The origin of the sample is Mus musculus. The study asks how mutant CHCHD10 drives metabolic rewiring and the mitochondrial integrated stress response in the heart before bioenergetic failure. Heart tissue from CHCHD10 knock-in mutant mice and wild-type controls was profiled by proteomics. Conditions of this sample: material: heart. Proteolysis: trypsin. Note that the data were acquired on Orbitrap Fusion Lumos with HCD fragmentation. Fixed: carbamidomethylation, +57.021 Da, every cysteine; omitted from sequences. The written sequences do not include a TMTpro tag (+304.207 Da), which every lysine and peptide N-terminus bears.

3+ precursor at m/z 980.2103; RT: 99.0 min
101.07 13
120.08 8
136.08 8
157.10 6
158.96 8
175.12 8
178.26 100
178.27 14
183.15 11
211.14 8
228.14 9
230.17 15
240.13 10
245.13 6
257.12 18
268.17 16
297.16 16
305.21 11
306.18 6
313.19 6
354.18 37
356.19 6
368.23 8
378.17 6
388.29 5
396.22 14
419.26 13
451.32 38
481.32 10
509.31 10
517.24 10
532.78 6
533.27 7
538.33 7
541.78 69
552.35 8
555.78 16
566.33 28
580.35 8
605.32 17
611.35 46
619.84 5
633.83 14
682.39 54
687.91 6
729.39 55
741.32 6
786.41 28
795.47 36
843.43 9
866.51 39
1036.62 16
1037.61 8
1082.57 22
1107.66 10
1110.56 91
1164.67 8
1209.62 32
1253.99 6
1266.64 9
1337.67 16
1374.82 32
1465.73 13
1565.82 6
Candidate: NFYGGN(-nh3)GIVGAQVPLGAGIALACK [70%]; else something else [30%]
What each peak is:
101.07 13 Q immonium
120.08 8 F immonium
136.08 8 Y immonium
157.10 6 internal VG
158.96 8 ?
175.12 8 ?
178.26 100 ?
178.27 14 ?
183.15 11 internal PL-CO
211.14 8 internal PL
228.14 9 internal QV
230.17 15 ?
240.13 10 ?
245.13 6 ?
257.12 18 internal GAQ
268.17 16 internal PLG
297.16 16 ?
305.21 11 intact tag
306.18 6 y2++
313.19 6 internal AGIA
354.18 37 ?
356.19 6 internal VGAQ
368.23 8 ?
378.17 6 ?
388.29 5 ?
396.22 14 internal AQVP
419.26 13 b1
451.32 38 y1
481.32 10 ?
509.31 10 internal PLGAGI
517.24 10 ?
532.78 6 ?
533.27 7 ?
538.33 7 a2
541.78 69 ?
552.35 8 ?
555.78 16 ?
566.33 28 b2
580.35 8 ?
605.32 17 ?
611.35 46 y2
619.84 5 ?
633.83 14 ?
682.39 54 y3
687.91 6 y11++
729.39 55 b3
741.32 6 ?
786.41 28 b4
795.47 36 y4
843.43 9 b5
866.51 39 y5
1036.62 16 y7
1037.61 8 ?
1082.57 22 a8
1107.66 10 y8
1110.56 91 b8
1164.67 8 y9
1209.62 32 b9
1253.99 6 ?
1266.64 9 b10
1337.67 16 b11
1374.82 32 y11
1465.73 13 b12
1565.82 6 ?